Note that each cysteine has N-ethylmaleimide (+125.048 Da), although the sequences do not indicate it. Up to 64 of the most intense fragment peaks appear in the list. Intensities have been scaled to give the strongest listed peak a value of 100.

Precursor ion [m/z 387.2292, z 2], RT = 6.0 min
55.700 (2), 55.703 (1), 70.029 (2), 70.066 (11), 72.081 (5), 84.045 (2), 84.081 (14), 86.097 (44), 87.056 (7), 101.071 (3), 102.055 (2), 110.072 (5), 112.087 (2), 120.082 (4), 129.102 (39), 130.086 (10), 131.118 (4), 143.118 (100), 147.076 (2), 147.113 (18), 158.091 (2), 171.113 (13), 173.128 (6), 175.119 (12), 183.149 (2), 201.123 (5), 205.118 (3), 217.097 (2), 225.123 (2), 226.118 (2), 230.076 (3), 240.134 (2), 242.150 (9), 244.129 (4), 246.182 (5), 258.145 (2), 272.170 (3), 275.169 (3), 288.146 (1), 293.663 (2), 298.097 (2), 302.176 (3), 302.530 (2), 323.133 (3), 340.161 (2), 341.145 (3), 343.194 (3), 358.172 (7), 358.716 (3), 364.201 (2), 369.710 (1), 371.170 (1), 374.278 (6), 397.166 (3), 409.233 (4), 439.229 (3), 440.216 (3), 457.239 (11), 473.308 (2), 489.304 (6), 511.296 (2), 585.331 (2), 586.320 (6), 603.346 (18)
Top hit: GLNDKVK (near certain)
Modified residues: none
Explained intensity: 71%
Bond coverage: 6 of 6
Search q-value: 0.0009
Source protein: Trifunctional enzyme subunit alpha, mitochondrial (Hadha, Q64428)
Organism: Rattus norvegicus
Order not shown by the fragments: none
Interpreted peaks: [(72.08, "Imm-V"), (84.08, "Imm-K-NH3"), (86.10, "Imm-L/I"), (87.06, "Imm-N"), (129.10, "y1-H2O"), (130.09, "y1-NH3"), (143.12, "a2"), (147.11, "y1"), (171.11, "b2"), (230.08, "ND internal"), (244.13, "DK internal"), (246.18, "y2"), (293.66, "y5-NH3++"), (302.18, "y5++"), (358.17, "NDK internal"), (358.72, "y6++"), (374.28, "y3"), (457.24, "NDKV internal"), (489.30, "y4"), (585.33, "y5-H2O"), (586.32, "y5-NH3"), (603.35, "y5")]

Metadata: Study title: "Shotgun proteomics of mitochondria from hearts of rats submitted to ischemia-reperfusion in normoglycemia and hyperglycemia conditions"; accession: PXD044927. Organism: Rattus norvegicus. Conditions of this sample: material: cardiac mitochondria; treatment: ex vivo ischemia-reperfusion; medium: hyperglycemic Krebs-Henseleit buffer. The digesting enzyme was trypsin. The peptides were measured on Q Exactive HF.